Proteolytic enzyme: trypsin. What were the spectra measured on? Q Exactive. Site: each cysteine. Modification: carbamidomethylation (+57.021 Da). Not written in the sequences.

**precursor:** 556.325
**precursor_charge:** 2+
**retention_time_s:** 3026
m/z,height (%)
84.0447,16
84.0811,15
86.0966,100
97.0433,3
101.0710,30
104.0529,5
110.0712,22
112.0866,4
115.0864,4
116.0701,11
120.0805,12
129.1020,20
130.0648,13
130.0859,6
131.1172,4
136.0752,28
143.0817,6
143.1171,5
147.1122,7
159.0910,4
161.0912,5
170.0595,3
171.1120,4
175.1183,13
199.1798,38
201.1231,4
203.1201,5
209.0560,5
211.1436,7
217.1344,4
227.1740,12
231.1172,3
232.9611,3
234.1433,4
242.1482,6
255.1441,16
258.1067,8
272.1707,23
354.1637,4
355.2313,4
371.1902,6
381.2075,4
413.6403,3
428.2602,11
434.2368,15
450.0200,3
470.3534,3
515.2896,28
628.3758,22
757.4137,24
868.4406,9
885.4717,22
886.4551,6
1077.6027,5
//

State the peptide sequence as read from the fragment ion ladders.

A precursor at m/z 556.325 with charge 2+ means a neutral mass of 1110.635 Da.

y ions, from the C-terminus, starting at water plus a proton (19.018):
y1 175.1183: +156.1005 = R
y2 272.1707: +97.0524 = P
y? 428.2602: +156.0895 = a mass that would fit R, or G + V
y? 515.2896: +87.0294 = S
y? 628.3758: +113.0862 = L/I
y? 757.4137: +129.0379 = E
y? 885.4717: +128.0580 = Q
Beyond the last y ion, up to the whole peptide (MH+): 226.17 = a gap consistent with L/I + L/I

b series, N-terminal end first, starting from the mass of a proton (1.007):
b2 227.1740: +226.1667 = a gap consistent with L/I + L/I
b3 355.2313: +128.0573 = Q

These steps get as far as (226.1667 Da)QELS(156.0895 Da)PR, leaving the gaps open. Leu and Ile weigh the same, so both are written L.

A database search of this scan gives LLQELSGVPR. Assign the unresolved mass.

LL accounts for the 226.1667 gap (calc. 226.168).
GV accounts for the 156.0895 gap (calc. 156.090).
Whole peptide: calculated 1110.640 Da, measured 1110.635.

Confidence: 99%
Fragment ions: 84.0447 -> Imm-E-H2O | 86.0966 -> Imm-L/I | 101.0710 -> Imm-Q | 112.0866 -> Imm-R-NH3 | 175.1183 -> y_1 | 199.1798 -> a_2 | 201.1231 -> LS internal | 227.1740 -> b_2 | 242.1482 -> LQ internal | 255.1441 -> y_2-NH3 | 258.1067 -> QE internal | 272.1707 -> y_2 | 355.2313 -> b_3 | 371.1902 -> LQE internal | 428.2602 -> y_4 | 434.2368 -> y_8-H2O 2+ | 515.2896 -> y_5 | 628.3758 -> y_6 | 757.4137 -> y_7 | 868.4406 -> y_8-NH3 | 885.4717 -> y_8